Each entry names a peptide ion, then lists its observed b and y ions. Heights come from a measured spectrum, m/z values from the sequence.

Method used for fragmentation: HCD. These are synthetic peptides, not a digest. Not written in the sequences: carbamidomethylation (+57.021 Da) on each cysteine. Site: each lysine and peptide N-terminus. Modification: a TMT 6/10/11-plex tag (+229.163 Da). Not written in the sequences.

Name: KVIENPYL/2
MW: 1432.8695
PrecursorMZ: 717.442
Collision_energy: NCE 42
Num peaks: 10
295.165 23 y(2)
392.218 11 y(3)
464.815 88 b(4)(2+)
521.837 100 b(5)(2+)
570.363 14 b(6)(2+)
587.428 28 b(1)
686.497 15 b(2)
799.581 8 b(3)
928.623 10 b(4)
1042.666 15 b(5)

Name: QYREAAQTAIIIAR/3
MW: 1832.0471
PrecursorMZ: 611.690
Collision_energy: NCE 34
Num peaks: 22
175.119 79 y(1)
246.156 7 y(2)
339.200 14 b(3)(2+)
358.229 14 b(1)
359.240 14 y(3)
403.722 14 b(4)(2+)
439.240 7 b(5)(2+)
472.324 29 y(4)
521.292 7 b(2)
538.788 21 b(7)(2+)
585.408 29 y(5)
589.312 29 b(8)(2+)
624.830 100 b(9)(2+)
656.445 29 y(6)
681.372 100 b(10)(2+)
737.914 57 b(11)(2+)
738.420 50 y(13)(2+)
757.493 29 y(7)
794.456 14 b(12)(2+)
829.975 14 b(13)(2+)
885.552 14 y(8)
956.589 7 y(9)

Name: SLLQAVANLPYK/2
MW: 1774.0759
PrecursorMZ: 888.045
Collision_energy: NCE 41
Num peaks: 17
317.202 51 b(1)
376.276 47 y(1)
430.286 59 b(2)
539.339 10 y(2)
543.370 50 b(3)
636.392 100 y(3)
671.429 65 b(4)
742.466 57 b(5)
749.476 15 y(4)
841.534 30 b(6)
863.519 8 y(5)
912.572 21 b(7)
934.556 12 y(6)
1026.615 23 b(8)
1033.624 4 y(7)
1104.661 4 y(8)
1139.699 6 b(9)

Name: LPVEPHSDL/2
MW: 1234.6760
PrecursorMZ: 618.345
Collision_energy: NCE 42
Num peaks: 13
132.102 2 y(1)
247.129 2 y(2)
343.254 87 b(1)
440.307 13 b(2)
451.768 5 b(6)(2+)
471.220 12 y(4)
495.285 2 b(7)(2+)
539.375 46 b(3)
552.798 3 b(8)(2+)
568.273 10 y(5)
668.418 100 b(4)
765.471 8 b(5)
893.436 2 y(8)

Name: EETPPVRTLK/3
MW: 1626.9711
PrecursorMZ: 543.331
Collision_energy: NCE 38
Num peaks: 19
245.184 1 y(2)(2+)
359.213 31 b(1)
373.758 5 y(4)(2+)
376.276 60 y(1)
423.292 2 y(5)(2+)
471.819 3 y(6)(2+)
488.255 54 b(2)
489.360 31 y(2)
519.793 17 b(7)(2+)
520.345 19 y(7)(2+)
570.317 4 b(8)(2+)
570.869 25 y(8)(2+)
589.303 100 b(3)
590.407 46 y(3)
635.390 13 y(9)(2+)
686.356 1 b(4)
882.477 4 b(6)
942.630 1 y(6)
1039.682 2 y(7)

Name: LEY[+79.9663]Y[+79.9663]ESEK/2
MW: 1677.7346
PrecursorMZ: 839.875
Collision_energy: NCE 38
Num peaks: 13
343.254 87 b(1)
376.276 100 y(1)
472.297 79 b(2)
505.318 24 y(2)
592.350 51 y(3)
715.327 22 b(3)
721.393 17 y(4)
958.356 10 b(4)
964.423 10 y(5)
1087.399 13 b(5)
1174.431 3 b(6)
1207.452 7 y(6)
1303.473 11 b(7)